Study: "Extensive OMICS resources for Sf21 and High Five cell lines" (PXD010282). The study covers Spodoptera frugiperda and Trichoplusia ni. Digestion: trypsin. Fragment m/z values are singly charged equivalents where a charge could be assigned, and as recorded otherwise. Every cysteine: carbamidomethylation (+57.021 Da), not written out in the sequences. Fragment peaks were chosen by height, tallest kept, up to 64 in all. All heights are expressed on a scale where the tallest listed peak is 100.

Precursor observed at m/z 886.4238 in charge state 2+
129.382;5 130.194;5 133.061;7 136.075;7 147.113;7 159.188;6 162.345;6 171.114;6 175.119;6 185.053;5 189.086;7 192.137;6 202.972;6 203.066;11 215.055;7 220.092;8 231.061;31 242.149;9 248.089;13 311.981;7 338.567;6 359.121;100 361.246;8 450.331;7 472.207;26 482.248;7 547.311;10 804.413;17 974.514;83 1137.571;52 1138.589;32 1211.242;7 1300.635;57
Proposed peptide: DDQIYYGIEQGETLK
ID confidence: 99%
Alternatives: none in contention
Elemental formula: C78H118N18O29
Theoretical neutral mass: 1770.8312 Da
Matched intensity: 73%
Cleavages seen: 9 of 14
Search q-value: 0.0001
From protein: Probable isoaspartyl peptidase/L-asparaginase GA20639 isoform X1 (LOC113491893, A0A7E5V9E1)
Residues: 375-389
Neutral mass: 1770.833 Da
Assignments:
136.075: immonium Y
147.113: y1
171.114: int. GI
203.066: a2
231.061: b2
242.149: int. QI
359.121: b3
361.246: y3
472.207: b4
547.311: y5
804.413: y7
974.514: y9
1137.571: y10
1300.635: y11